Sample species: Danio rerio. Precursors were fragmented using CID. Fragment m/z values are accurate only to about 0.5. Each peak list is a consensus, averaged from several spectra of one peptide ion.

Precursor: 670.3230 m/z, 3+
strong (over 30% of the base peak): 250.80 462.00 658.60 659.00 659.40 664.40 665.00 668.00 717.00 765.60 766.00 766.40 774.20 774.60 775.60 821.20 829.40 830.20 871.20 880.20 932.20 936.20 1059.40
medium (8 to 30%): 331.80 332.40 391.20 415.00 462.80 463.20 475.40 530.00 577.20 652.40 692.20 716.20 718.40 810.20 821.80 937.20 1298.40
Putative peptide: HLVENNKDMVHDDAPFK - 99%
Modifications: none
Calculated monoisotopic mass: 2007.9473 Da
Matched intensity: 55%
Fragment matches: 391.20: y3 | 462.00: y4 | 577.20: y5 | 692.20: y6 | 829.40: y7 | 415.00: y7²⁺ | 1059.40: y9 | 530.00: y9²⁺ | 765.60: y13²⁺ | 880.20: y15²⁺ | 936.20: y16²⁺ | 250.80: b2 | 475.40: b8²⁺ | 659.00: b11²⁺ | 717.00: b12²⁺ | 774.20: b13²⁺ | 810.20: b14²⁺ | 932.20: b16²⁺ | 821.80: y14-NH3²⁺ or y14-H2O²⁺ | 664.40: parent-H2O³⁺